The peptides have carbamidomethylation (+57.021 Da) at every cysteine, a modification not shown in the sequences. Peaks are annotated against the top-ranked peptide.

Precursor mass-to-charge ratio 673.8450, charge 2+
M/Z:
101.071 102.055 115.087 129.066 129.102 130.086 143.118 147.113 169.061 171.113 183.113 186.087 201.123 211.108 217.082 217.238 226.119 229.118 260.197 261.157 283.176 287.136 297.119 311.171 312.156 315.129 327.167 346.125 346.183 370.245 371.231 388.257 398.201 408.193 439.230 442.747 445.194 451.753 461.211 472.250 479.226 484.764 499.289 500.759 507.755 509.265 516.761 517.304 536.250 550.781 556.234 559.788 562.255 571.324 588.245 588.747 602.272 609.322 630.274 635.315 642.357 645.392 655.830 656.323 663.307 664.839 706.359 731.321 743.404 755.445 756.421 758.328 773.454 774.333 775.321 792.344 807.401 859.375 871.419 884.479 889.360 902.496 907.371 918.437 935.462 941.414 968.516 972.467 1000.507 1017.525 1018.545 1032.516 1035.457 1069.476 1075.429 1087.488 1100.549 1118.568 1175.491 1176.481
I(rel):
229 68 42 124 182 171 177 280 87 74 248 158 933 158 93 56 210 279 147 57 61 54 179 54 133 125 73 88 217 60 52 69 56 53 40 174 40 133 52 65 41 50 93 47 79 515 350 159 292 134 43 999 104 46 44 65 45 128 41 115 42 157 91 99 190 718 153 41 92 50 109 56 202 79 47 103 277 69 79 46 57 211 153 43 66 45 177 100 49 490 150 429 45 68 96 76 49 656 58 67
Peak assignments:
147.113 → y1
260.197 → y2
388.257 → y3
517.304 → y4
645.392 → y5
773.454 → y6
902.496 → y7
451.753 → y7++
1017.525 → y8
509.265 → y8++
1118.568 → y9
559.788 → y9++
609.322 → y10++
229.118 → b2
445.194 → b4
1087.488 → b9
129.102 → y1-H2O
130.086 → y1-NH3
370.245 → y3-H2O
371.231 → y3-NH3
499.289 → y4-H2O
755.445 → y6-H2O
756.421 → y6-NH3
884.479 → y7-H2O
442.747 → y7-H2O++
1100.549 → y9-H2O
550.781 → y9-H2O++
211.108 → b2-H2O
312.156 → b3-H2O
941.414 → b8-H2O
1069.476 → b9-H2O
102.055 → a1
201.123 → a2
664.839 → prec-H2O++
217.082 → internal-TN(deam)
346.125 → internal-TN(deam)E
101.071 → Imm-Q
Best candidate: EVTN(deam)EQKEQLK, probability 0.99
Formula: C56H95N15O23
Theoretical neutral mass: 1345.6725 Da
Error: +2.2 ppm
Intensity explained: 56%
Cleavages seen: 10 of 10
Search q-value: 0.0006
Protein match: Probable periplasmic serine endoprotease DegP-like (htrA, D8DWJ3)
Residues: 406-416
Order not shown by the fragments: none

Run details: The sample was sourced from Segatella baroniae B14. Experimental condition: strain: B14; material: cells; medium: M2-B. The digestion used trypsin. MS instrument: Q Exactive HF | fragmentation: HCD.